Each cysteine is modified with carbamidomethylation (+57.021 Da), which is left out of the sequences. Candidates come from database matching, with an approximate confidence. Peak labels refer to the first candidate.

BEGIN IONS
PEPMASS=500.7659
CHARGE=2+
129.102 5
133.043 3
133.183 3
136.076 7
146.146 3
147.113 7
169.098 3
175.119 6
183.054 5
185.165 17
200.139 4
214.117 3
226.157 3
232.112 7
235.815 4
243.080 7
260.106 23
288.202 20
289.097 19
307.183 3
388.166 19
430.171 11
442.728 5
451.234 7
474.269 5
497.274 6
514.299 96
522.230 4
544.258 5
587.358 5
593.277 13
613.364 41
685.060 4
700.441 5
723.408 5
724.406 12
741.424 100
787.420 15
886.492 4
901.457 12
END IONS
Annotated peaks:
175.119: y1 +R
288.202: y2 +I
514.299: y4 +PE
613.364: y5 +V
307.183: y5++
741.424: y6 +Q
901.457: y7 +C
451.234: y7++
260.106: b2 +VC
388.166: b3 +Q
497.274: y4-NH3
723.408: y6-H2O
724.406: y6-NH3
232.112: a2
289.097: internal-CQ
133.043: imm C(cam)
Candidate: VCQVPEIR 99%
Modifications: only the fixed ones
Elemental formula: C42H73N13O13S
Error: +0.1 ppm
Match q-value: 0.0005
Measured neutral mass: 999.517 Da

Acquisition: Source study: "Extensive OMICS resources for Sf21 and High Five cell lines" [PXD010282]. Species listed for the study: Spodoptera frugiperda and Trichoplusia ni. Recorded for this sample: strain: High Five; material: cells; extract: tryptic peptides, high pH reversed-phase prefractionated; method: MaxQuant Andromeda peak list, HCD FTMS. The proteins had been digested by trypsin. Where isotope peaks gave a fragment's charge, it was converted to its singly charged m/z.